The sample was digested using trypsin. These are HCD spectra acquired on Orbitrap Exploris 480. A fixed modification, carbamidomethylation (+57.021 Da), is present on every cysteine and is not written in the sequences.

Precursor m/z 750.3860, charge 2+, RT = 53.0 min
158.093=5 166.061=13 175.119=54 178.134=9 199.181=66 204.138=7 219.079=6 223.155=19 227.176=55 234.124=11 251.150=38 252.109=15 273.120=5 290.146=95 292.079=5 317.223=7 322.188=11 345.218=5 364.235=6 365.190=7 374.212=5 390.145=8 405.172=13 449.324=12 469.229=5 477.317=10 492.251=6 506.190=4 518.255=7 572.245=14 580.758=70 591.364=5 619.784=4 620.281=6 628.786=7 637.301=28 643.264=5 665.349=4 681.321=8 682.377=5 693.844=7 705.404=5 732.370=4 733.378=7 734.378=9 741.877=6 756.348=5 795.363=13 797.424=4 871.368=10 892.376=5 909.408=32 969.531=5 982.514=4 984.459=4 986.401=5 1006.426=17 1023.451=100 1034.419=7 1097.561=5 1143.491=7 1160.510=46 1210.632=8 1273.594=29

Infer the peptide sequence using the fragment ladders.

With a charge of 2+, the precursor at m/z 750.3860 amounts to 1498.757 Da as a neutral molecule.

Start at 19.018 (water plus a proton) and follow the y series from the C-terminus:
y1 175.119: +156.101 = R
y2 290.146: +115.027 = D
y3 405.172: +115.026 = D
y4 518.255: +113.083 = L/I
y5 681.321: +163.066 = Y
y6 795.363: +114.042 = N
y7 909.408: +114.045 = N
y8 1023.451: +114.043 = N
y9 1160.510: +137.059 = H
y10 1273.594: +113.084 = L/I
Subtracting the last y ion from MH+: 226.17 = tentatively L/I + L/I

Reading the b ions from the N-terminus, with a proton (1.007) as the start:
b2 227.176: +226.169 = tentatively L/I + L/I
b4 477.317: +250.141 = a gap that could be H + L/I
b5 591.364: +114.047 = N
b6 705.404: +114.040 = N
b8 982.514: +277.110 = a gap that could be N + Y
b10 1210.632: +228.118 = a gap that could be D + L/I, or E + V
Going from the last b ion to the whole peptide (MH+ minus water): 271.12 = a gap that could be D + R

Partial sequence: [226.169]LHNNNYLDDR. Leu and Ile weigh the same, so both are written L.

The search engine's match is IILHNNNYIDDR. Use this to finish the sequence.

The gap of 226.169 is II, calculated 226.168.
The whole peptide comes to 1498.753 Da, against 1498.757 measured.

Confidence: 0.99
Identified fragments: 158.093 is y1-NH3, 175.119 is y1, 199.181 is a2, 223.155 is int LH-CO, 227.176 is b2, 251.150 is int LH, 252.109 is int HN, 273.120 is y2-NH3, 290.146 is y2, 364.235 is int ILH, 405.172 is y3, 449.324 is a4, 477.317 is b4, 518.255 is y4, 572.245 is y9-NH3++, 580.758 is y9++, 591.364 is b5, 628.786 is y10-NH3++, 637.301 is y10++, 681.321 is y5, 693.844 is y11++, 705.404 is b6, 741.877 is p-NH3++, 795.363 is y6, 892.376 is y7-NH3, 909.408 is y7, 982.514 is b8, 1006.426 is y8-NH3, 1023.451 is y8, 1143.491 is y9-NH3, 1160.510 is y9, 1210.632 is b10, 1273.594 is y10